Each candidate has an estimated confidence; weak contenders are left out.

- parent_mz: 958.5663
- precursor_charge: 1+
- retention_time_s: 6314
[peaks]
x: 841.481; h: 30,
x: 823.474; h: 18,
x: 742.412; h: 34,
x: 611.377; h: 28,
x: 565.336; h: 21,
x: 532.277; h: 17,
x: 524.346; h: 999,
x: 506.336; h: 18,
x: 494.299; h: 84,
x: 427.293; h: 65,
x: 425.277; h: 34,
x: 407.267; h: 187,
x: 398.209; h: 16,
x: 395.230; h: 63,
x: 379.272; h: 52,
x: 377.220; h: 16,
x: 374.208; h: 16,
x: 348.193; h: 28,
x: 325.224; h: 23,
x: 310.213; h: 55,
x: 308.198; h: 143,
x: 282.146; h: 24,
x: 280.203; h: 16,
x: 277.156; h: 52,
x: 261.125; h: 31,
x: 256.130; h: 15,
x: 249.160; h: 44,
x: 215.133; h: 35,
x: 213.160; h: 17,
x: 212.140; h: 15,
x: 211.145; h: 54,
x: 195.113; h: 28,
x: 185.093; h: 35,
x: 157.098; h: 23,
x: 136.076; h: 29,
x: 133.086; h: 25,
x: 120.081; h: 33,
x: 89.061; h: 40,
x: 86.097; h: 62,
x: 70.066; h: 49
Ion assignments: immonium P at 70.066 | immonium L/I at 86.097 | immonium Y at 136.076 | int SP-CO at 157.098 | int SP at 185.093 | int PP at 195.113 | int PL at 211.145 | int LV at 213.160 | a(2) at 249.160 | int ASP at 256.130 | b(2) at 277.156 | int SPP at 282.146 | int PPL at 308.198 | int PLV at 310.213 | b(3) at 348.193 | int SPPL at 395.230 | int PPLV at 407.267 | y(4) at 427.293 | y(5) at 524.346 | b(5) at 532.277 | y(6) at 611.377 | b(7) at 742.412 | b(8)-H2O at 823.474 | b(8) at 841.481
Best hit: YLASPPLVV (99%)
Chemical formula: C47H75N9O12
Calculated monoisotopic mass: 957.5535 Da
Precursor mass error: +5.7 ppm
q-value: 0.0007
Protein match: Iron-responsive element-binding protein 2 (IREB2, P48200)
Taxon: Homo sapiens
Neutral mass: 957.559 Da
Order taken from the database: Y1-L2, P6-L7

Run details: The sample is from Homo sapiens. Recorded for this sample: strain: HAP1; material: cultured cells; extract: HLA class I immunopeptides (W6/32 immunoprecipitation). Peptides analyzed as is, no protease digest. Fragmentation by HCD; spectra measured on Q Exactive HF.